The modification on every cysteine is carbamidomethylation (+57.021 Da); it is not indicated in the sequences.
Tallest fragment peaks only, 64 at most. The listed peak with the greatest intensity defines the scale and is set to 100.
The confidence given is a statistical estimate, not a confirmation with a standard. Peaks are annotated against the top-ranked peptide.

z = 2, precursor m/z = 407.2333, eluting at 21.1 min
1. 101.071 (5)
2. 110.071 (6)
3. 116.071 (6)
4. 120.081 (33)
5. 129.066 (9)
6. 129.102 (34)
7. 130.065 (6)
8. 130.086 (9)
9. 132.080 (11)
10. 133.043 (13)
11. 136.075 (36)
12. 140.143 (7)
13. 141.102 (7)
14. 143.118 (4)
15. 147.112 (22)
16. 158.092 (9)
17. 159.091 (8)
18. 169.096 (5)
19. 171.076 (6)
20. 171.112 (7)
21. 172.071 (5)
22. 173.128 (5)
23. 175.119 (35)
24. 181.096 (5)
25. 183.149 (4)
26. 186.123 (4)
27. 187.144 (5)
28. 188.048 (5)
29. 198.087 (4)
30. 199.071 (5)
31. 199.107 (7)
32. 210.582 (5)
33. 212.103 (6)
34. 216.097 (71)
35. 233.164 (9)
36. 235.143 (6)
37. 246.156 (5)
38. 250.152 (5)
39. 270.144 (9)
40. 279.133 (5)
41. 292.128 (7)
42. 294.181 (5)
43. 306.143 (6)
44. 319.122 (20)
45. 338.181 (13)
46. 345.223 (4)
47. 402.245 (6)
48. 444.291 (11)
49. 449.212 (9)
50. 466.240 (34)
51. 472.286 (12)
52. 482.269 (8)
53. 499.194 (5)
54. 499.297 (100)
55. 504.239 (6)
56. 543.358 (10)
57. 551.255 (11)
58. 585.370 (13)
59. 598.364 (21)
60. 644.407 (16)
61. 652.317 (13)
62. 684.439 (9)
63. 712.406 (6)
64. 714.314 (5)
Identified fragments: 175.119 = y1 +R; 402.245 = y3 +NI; 499.297 = y4 +P; 250.152 = y4^2+; 598.364 = y5 +V; 712.406 = y6 +N; 216.097 = b2 +TN; 158.092 = y1-NH3; 482.269 = y4-NH3; 198.087 = b2-H2O; 199.071 = b2-NH3
Candidates, best first:
1. TNVPNIR, almost certain, 99%
Formula: C34H60N12O11
Calculated mass: 812.4505 Da
Precursor mass error: +2.0 ppm
Neutral mass: 812.452 Da
Order not shown by the fragments: N5-I6

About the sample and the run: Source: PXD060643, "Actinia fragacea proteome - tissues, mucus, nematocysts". This one is from Actinia fragacea. Experimental condition: material: nematocysts; extract: SDT buffer protein extract, trypsin digest. Protein digestion was performed with trypsin. Spectra were acquired on Q Exactive HF.